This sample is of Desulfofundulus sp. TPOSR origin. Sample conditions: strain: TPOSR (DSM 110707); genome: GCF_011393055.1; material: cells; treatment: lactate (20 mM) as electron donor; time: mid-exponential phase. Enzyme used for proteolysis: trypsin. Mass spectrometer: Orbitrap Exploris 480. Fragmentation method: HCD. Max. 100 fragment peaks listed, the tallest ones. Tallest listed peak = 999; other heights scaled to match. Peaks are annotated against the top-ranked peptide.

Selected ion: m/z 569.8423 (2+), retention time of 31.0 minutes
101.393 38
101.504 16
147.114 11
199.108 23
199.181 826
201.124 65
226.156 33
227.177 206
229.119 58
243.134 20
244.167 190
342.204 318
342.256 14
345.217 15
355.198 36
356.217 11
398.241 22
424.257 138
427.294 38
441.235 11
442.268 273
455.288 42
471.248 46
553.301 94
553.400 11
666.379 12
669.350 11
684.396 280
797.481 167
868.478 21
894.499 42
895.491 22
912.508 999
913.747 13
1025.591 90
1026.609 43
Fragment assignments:
m/z 912.508: y8
m/z 199.181: a2
m/z 342.204: b3
m/z 684.396: y6
m/z 442.268: y4
m/z 227.177: b2
m/z 244.167: y2
m/z 797.481: y7
m/z 424.257: y4-H2O
m/z 553.301: y5-H2O
m/z 1025.591: y9
m/z 201.124: internal-ID-CO
m/z 229.119: internal-ID
m/z 471.248: internal-DILE
m/z 894.499: y8-H2O
m/z 455.288: b4
m/z 427.294: a4
m/z 226.156: y2-H2O
m/z 199.108: internal-PT
m/z 243.134: internal-LE
m/z 345.217: y3
m/z 666.379: y6-H2O
m/z 441.235: internal-LEPT
m/z 147.114: y1
m/z 356.217: internal-ILE
Top candidate: LIDILEPTPK (0.99)
Modifications: none | Precursor mass error: +4.8 ppm | Bond coverage: 8 of 9 | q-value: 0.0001 | Precursor neutral mass: 1137.670 Da | Order taken from the database: L5-E6